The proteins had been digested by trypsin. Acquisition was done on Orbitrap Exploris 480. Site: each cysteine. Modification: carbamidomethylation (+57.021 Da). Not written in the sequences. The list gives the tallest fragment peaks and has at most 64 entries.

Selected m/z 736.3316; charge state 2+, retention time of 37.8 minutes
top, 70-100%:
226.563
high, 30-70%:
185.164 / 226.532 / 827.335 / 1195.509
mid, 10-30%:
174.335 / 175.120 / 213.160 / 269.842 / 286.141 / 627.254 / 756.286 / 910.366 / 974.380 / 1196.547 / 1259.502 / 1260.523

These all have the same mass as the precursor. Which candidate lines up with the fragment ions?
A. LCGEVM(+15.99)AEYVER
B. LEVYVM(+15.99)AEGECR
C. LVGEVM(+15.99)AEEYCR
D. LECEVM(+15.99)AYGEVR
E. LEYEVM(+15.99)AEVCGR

C fits best. Matched b and y ion counts: 1 for A, 1 for B, 7 for C, 1 for D and 1 for E.

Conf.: very high
Ion assignments: 175.120 is y(1)+, 185.164 is a(2)+, 213.160 is b(2)+, 286.141 is int. VGE, 627.254 is y(4)+, 756.286 is y(5)+, 827.335 is y(6)+, 910.366 is y(7)-CH4SO+, 974.380 is y(7)+, 1195.509 is y(10)-CH4SO+, 1259.502 is y(10)+